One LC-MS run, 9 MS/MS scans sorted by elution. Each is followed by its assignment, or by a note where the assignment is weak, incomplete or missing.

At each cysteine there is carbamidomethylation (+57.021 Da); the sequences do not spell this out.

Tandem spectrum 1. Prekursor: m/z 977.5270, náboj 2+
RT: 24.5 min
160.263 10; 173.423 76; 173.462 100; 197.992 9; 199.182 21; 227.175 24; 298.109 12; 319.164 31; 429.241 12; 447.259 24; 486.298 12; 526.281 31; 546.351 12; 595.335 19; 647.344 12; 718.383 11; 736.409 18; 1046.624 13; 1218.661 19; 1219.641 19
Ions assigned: 199.182 [a2]; 227.175 [b2]; 319.164 [y3]; 429.241 [y4-H2O]; 447.259 [y4]; 736.409 [b6]
Best match: IIVCHLGN(+0.98)GASITAVKDGK
Est. probability: 0.60

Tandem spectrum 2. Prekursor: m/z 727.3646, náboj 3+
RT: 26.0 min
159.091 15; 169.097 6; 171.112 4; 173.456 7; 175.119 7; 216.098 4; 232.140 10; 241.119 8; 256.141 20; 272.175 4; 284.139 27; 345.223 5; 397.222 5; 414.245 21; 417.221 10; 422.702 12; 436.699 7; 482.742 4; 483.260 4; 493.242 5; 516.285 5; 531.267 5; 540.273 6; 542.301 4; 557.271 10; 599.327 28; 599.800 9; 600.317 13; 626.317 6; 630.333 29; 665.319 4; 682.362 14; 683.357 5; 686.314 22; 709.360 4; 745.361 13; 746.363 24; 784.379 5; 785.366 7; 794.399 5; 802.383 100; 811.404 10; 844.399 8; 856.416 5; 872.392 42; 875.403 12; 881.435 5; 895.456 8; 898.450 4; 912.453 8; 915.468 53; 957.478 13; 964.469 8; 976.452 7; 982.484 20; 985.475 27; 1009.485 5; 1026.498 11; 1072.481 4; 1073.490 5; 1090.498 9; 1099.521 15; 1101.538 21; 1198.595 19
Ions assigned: 159.091 [immonium W]; 169.097 [int PA]; 171.112 [a2]; 175.119 [y1]; 232.140 [y2]; 284.139 [int PW]; 397.222 [int PWL]; 417.221 [y4]; 482.742 [b9-H2O(2+)]; 516.285 [y5]; 531.267 [b10-H2O(2+)]; 540.273 [b10(2+)]; 599.800 [y11(2+)]; 626.317 [int PKK(+27.99)ED]; 630.333 [y6]; 709.360 [b6-H2O]; 745.361 [y7]; 784.379 [y8-H2O]; 785.366 [y8-NH3]; 802.383 [y8]; 895.456 [b8]; 898.450 [y9-NH3]; 915.468 [y9]; 964.469 [b9-H2O]; 982.484 [b9]; 1101.538 [y10]; 1198.595 [y11]
Best match: TPKK(+27.99)EDPASPWLGDNVNAGR
Est. probability: 0.40
Other contenders: TPK(+27.99)KEDPASPWLGDNVNAGR (0.35); (+27.99)-TPKKEDPASPWLGDNVNAGR (0.15)
These differ only in where the modification sits.

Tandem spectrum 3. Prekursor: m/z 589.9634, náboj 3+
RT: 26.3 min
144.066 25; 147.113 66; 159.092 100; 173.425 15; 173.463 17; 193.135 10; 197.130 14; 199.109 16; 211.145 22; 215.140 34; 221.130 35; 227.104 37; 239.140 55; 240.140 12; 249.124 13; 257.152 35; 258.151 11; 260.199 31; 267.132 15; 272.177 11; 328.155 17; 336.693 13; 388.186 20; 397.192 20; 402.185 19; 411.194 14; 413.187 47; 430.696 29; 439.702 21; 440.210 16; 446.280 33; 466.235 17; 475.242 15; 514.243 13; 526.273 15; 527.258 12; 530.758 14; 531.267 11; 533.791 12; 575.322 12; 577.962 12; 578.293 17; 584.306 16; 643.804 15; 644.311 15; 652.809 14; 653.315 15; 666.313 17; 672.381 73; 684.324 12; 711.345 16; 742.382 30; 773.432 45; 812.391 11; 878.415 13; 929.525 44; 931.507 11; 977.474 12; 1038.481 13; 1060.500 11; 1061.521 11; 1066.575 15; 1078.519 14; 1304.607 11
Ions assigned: 144.066 [a1]; 147.113 [y1]; 159.092 [immonium W]; 199.109 [int TP]; 227.104 [int PE]; 257.152 [a2]; 260.199 [y2]; 267.132 [b2-H2O]; 328.155 [int TPE]; 336.693 [y5(2+)]; 411.194 [b6-H2O(2+)]; 413.187 [int PEW]; 439.702 [b7-H2O(2+)]; 446.280 [y3]; 526.273 [int PEWI]; 531.267 [int LCKE]; 533.791 [y9(2+)]; 575.322 [y4]; 652.809 [b11-H2O(2+)]; 653.315 [b11-H2O(2+)+i]; 672.381 [y5]; 742.382 [y12(2+)]; 773.432 [y6]; 929.525 [y8]; 977.474 [b8-H2O]; 1066.575 [y9]; 1078.519 [b9-H2O]; 1304.607 [b11-H2O]
Best match: (+42.01)-ELCKEHGVTPEWIK
Est. probability: 0.55

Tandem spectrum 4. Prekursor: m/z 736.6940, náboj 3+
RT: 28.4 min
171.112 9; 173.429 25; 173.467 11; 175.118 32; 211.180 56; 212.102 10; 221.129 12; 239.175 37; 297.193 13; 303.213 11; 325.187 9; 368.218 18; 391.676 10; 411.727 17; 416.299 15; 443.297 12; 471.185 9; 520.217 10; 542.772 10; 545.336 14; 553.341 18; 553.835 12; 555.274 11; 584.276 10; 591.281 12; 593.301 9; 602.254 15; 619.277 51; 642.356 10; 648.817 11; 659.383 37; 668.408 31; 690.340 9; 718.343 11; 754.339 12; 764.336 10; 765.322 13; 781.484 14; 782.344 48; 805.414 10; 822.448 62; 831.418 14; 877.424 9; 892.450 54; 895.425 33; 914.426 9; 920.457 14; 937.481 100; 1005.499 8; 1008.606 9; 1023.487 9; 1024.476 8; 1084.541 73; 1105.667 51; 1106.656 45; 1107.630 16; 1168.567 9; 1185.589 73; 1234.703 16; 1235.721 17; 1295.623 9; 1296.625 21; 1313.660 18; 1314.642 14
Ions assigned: 171.112 [b1]; 175.118 [y1]; 303.213 [y2]; 391.676 [b6(2+)]; 411.727 [y6(2+)]; 416.299 [y3]; 520.217 [b4]; 542.772 [y8(2+)]; 545.336 [y4]; 591.281 [a5]; 593.301 [y9(2+)]; 602.254 [b5-NH3]; 619.277 [b5]; 642.356 [y5-NH3]; 648.817 [y10-NH3(2+)]; 659.383 [y5]; 718.343 [b6-CH4SO]; 764.336 [b6-H2O]; 765.322 [b6-NH3]; 782.344 [b6]; 805.414 [y6-NH3]; 822.448 [y6]; 877.424 [b7-H2O]; 895.425 [b7]; 920.457 [y7-NH3]; 937.481 [y7]; 1023.487 [b8]; 1084.541 [y8]; 1168.567 [y9-NH3]; 1185.589 [y9]; 1295.623 [y10-H2O]; 1296.625 [y10-NH3]; 1313.660 [y10]
Best match: (+42.01)-KSDM(+15.99)VYLQTFDYNELKR
Est. probability: 0.90
PTMs: acetylation on the N-terminus and oxidation on M4
Molecular formula: C98H150N24O32S
Bond coverage: 14 of 16
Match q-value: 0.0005

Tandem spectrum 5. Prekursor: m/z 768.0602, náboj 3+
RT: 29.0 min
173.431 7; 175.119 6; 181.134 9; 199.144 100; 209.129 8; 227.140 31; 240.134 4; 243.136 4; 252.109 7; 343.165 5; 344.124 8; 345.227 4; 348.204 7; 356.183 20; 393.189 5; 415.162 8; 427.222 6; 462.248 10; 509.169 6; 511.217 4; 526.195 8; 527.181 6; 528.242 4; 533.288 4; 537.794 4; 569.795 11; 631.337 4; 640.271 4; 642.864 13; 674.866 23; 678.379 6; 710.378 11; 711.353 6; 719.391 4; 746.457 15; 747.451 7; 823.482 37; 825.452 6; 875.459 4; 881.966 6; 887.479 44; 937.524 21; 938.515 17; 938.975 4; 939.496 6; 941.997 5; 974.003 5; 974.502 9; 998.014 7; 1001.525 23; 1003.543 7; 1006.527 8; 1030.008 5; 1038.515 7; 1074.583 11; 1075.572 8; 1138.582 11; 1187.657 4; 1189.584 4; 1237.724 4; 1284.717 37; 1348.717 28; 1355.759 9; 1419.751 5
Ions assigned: 175.119 [y1]; 199.144 [a2]; 209.129 [b2-H2O]; 227.140 [b2]; 243.136 [int IE]; 252.109 [int HN]; 343.165 [int NDL]; 344.124 [int NND]; 345.227 [y3]; 348.204 [int PLH]; 356.183 [b3]; 415.162 [int ANND]; 427.222 [b4]; 462.248 [int PLHN]; 537.794 [y10-CH4SO(2+)]; 569.795 [y10(2+)]; 642.864 [y12-CH4SO(2+)]; 674.866 [y12(2+)]; 678.379 [y13-CH4SO(2+)]; 710.378 [y13(2+)]; 719.391 [y6]; 823.482 [y8-CH4SO]; 887.479 [y8]; 937.524 [y9-CH4SO]; 941.997 [y18-CH4SO(2+)]; 974.003 [y18(2+)]; 974.502 [y18(2+)+i]; 1001.525 [y9]; 1006.527 [y19-CH4SO(2+)]; 1030.008 [y19-NH3(2+)]; 1038.515 [y19(2+)]; 1074.583 [y10-CH4SO]; 1138.582 [y10]; 1284.717 [y12-CH4SO]; 1348.717 [y12]; 1355.759 [y13-CH4SO]; 1419.751 [y13]
Best match: (+42.01)-AIEANNDLAPLHNPANLM(+15.99)GIR
Est. probability: 0.85
PTMs: acetylation on the N-terminus and oxidation on M18
Molecular formula: C98H160N30O32S
Bond coverage: 11 of 20
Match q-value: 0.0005

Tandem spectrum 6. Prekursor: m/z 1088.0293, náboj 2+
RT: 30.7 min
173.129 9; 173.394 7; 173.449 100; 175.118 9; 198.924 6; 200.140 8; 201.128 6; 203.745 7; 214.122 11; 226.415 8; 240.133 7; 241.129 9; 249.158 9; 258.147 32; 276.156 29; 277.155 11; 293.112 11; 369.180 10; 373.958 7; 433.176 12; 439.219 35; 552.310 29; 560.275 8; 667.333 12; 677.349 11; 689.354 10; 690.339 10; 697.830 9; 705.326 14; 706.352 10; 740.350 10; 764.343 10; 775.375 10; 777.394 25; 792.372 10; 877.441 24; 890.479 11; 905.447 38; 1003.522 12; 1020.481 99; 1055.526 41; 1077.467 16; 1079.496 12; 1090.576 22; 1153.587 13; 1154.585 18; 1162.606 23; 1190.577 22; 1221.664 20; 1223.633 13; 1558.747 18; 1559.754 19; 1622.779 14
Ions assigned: 241.129 [b2-NH3]; 258.147 [y2-H2O]; 276.156 [y2]; 433.176 [int N(+0.98)GLM(+15.99)]; 439.219 [y3]; 552.310 [y4]; 667.333 [y5]; 697.830 [b13(2+)]; 705.326 [b6]; 792.372 [b7]; 905.447 [b8]; 1020.481 [b9]; 1055.526 [precursor-CH4SO(2+)]; 1154.585 [y10]; 1190.577 [b11]; 1622.779 [b15]
Best match: TREGNFSIN(+0.98)GLM(+15.99)GIDLYEK as its M+1 isotope
Est. probability: 0.90
PTMs: deamidation on N9 and oxidation on M12
Molecular formula: C94H148N24O33S
Bond coverage: 10 of 18

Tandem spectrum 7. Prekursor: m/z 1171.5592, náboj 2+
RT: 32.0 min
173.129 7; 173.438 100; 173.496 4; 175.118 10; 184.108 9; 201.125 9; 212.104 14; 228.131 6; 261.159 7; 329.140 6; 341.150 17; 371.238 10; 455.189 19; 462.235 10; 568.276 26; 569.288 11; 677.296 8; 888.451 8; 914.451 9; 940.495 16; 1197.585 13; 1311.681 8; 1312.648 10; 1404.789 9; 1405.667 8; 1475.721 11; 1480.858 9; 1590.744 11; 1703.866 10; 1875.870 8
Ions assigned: 175.118 [y1]; 184.108 [a2]; 212.104 [b2]; 341.150 [b3]; 371.238 [y3]; 455.189 [b4]; 568.276 [b5]; 1197.585 [y9]; 1312.648 [y10]; 1475.721 [y11]; 1590.744 [y12]
Best match: (+26.02)-NAENLALDYDKEGYWYPVR
Est. probability: 0.90
PTMs: an acetaldehyde adduct on the N-terminus
Bond coverage: 10 of 18
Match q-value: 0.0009

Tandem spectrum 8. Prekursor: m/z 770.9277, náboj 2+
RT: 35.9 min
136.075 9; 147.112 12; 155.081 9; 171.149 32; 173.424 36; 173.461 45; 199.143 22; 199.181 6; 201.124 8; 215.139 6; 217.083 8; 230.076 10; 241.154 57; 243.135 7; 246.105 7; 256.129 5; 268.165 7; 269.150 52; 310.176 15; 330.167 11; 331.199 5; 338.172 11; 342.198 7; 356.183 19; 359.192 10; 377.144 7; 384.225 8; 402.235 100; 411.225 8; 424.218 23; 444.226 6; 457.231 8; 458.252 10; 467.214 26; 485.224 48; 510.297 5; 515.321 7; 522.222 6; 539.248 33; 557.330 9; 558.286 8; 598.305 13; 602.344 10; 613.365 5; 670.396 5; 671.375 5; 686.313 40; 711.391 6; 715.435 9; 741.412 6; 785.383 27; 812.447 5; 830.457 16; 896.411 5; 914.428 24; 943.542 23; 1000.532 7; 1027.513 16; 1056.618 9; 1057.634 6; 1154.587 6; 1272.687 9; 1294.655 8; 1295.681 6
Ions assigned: 147.112 [y1]; 155.081 [int PG]; 201.124 [int IS]; 215.139 [int EI-CO]; 217.083 [int ES]; 241.154 [a2]; 243.135 [int EI]; 256.129 [int PGT]; 268.165 [int LPG]; 269.150 [b2]; 330.167 [int SEI]; 338.172 [b3-H2O]; 356.183 [b3]; 384.225 [y4-H2O]; 402.235 [y4]; 457.231 [a4]; 467.214 [b4-H2O]; 485.224 [b4]; 515.321 [y5]; 598.305 [b5]; 602.344 [y6]; 711.391 [b6]; 715.435 [y7]; 812.447 [y8-H2O]; 830.457 [y8]; 943.542 [y9]; 1056.618 [y10]; 1272.687 [y12]
Best match: (+26.02)-LESEIIDISLPGTK
Est. probability: 0.90
PTMs: an acetaldehyde adduct on the N-terminus
Bond coverage: 10 of 13
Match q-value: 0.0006

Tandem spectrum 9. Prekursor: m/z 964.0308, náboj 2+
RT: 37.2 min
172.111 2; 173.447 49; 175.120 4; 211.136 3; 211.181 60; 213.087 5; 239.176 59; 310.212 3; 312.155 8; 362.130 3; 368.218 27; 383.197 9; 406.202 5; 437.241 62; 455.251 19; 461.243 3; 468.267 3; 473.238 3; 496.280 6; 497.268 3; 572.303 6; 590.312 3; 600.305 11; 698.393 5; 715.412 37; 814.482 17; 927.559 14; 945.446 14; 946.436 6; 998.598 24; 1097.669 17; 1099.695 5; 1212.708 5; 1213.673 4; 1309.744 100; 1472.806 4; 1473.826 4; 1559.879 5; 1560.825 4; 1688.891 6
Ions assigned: 175.120 [y1]; 211.181 [a2]; 213.087 [int PD]; 239.176 [b2]; 310.212 [int IVP]; 312.155 [int PDV]; 368.218 [b3]; 406.202 [y4]; 437.241 [b4-H2O]; 455.251 [b4]; 496.280 [int PDVAI]; 600.305 [b5-H2O]; 698.393 [y7-NH3]; 715.412 [y7]; 814.482 [y8]; 927.559 [y9]; 998.598 [y10]; 1097.669 [y11]; 1212.708 [y12]; 1309.744 [y13]; 1472.806 [y14]; 1688.891 [y16]
Best match: (+26.02)-LVESYPDVAIVPIVSSGR
Est. probability: 0.90
PTMs: an acetaldehyde adduct on the N-terminus
Bond coverage: 12 of 17
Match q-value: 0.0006

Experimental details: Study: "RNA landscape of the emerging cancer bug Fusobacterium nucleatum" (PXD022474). Sample source (organism): Fusobacterium nucleatum subsp. nucleatum ATCC 23726. Proteins alkylated, acetone precipitated and trypsin digested; peptides desalted and analysed by nano LC-MS/MS on an Orbitrap Fusion with PicoView ion source. The sample: strain: ATCC 23726. The digest was prepared with trypsin. Run on Orbitrap Fusion, fragmented with HCD.